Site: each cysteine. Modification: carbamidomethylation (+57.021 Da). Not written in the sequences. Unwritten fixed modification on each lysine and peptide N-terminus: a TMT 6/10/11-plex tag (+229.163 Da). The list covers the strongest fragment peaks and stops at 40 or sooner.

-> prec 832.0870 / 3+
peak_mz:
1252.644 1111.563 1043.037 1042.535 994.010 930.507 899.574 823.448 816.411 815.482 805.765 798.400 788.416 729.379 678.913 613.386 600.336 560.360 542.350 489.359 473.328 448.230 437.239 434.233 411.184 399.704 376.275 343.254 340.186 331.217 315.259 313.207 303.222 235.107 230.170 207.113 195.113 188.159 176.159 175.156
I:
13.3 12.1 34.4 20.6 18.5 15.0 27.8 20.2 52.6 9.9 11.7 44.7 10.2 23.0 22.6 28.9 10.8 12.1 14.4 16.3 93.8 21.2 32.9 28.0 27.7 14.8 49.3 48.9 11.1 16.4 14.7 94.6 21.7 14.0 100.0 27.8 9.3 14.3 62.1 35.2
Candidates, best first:
1. T[+79.9663]PPEDCEGPFRPAEILK | 90%
PTMs: phosphorylation on T1 | Theoretical neutral mass: 2493.2381 Da | Share of listed intensity explained: 29% | Cleavages seen: 7 of 16
Interpreted peaks:
376.275  y1
489.359  y2
899.574  y6
678.913  y10^2
823.448  y12^2
994.010  y15^2
1042.535  y16^2
411.184  b1
230.170  whole tag
1043.037  y16^2 13C

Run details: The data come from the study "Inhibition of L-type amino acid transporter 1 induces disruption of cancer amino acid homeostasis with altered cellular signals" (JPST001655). The sample under study is from Homo sapiens. Experimental condition: material: biliary tract cancer cells; strain: KKU-213; time: 30 min; extract: Fe(III)-IMAC phosphopeptide enrichment. The protease used was trypsin. The instrument used was Q Exactive.